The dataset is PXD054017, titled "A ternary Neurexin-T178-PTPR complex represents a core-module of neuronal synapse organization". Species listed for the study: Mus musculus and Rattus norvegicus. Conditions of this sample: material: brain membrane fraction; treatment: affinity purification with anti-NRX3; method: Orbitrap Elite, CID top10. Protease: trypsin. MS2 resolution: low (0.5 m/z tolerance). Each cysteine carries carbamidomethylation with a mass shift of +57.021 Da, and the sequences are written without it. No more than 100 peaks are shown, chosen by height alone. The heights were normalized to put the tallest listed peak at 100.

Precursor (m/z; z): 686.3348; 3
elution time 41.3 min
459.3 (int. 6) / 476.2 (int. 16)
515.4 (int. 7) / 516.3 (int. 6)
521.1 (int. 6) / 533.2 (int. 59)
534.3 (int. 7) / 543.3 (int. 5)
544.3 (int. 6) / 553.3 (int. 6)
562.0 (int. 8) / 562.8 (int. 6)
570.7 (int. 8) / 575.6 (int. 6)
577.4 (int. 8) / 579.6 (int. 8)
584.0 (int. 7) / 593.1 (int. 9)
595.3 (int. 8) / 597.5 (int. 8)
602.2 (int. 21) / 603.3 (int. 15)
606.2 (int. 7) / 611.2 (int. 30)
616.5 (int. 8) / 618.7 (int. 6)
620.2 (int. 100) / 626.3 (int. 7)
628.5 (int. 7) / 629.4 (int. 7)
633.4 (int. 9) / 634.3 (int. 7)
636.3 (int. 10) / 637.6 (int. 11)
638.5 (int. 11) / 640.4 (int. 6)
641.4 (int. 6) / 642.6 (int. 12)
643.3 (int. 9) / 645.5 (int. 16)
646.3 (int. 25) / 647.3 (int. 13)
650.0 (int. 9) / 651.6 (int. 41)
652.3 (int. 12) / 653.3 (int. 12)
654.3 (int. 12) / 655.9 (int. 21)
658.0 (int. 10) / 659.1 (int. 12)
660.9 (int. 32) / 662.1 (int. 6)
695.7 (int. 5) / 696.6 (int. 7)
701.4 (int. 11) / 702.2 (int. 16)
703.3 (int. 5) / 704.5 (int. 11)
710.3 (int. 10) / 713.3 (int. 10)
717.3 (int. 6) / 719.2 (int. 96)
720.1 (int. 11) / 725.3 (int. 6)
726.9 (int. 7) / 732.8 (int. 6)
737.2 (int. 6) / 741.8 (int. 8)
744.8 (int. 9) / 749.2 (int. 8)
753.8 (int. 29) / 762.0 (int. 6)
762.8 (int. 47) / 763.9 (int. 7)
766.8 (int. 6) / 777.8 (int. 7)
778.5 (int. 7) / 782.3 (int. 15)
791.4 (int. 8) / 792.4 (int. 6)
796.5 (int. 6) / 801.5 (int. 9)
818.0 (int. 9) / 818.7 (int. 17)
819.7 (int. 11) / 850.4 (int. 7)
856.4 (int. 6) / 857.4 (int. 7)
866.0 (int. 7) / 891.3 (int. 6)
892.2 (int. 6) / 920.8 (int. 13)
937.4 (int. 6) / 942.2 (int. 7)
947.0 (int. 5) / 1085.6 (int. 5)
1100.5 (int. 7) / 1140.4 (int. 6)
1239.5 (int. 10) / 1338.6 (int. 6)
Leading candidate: GGGGGGFRGFSSGSAVVSGGSR(cit)R 0.85
Monoisotopic mass: 2055.9835 Da; Precursor mass error: -0.4 ppm; Bond coverage: 8 of 22; Measured neutral mass: 2055.983 Da; Stretches of unproven order: G1-R8, G9-F10, S12-A15, G20-R23
Fragment assignments: y(6) (620.2), y(7) (719.2), y(5) (533.2), b(18)^2 (762.8), b(16)-H2O^2 (660.9), b(15)-H2O^2 (611.2), b(18)-H2O^2 (753.8), b(8) (646.3), y(6)-H2O (602.2), y(4) (476.2), b(19)-H2O^2 (782.3), b(8)+i (647.3), y(7)-H2O (701.4), y(7)+i (720.1), b(15) (1239.5), b(17)-H2O^2 (710.3), b(19)^2 (791.4), b(10) (850.4), y(5)+i (534.3), b(16) (1338.6), b(11) (937.4)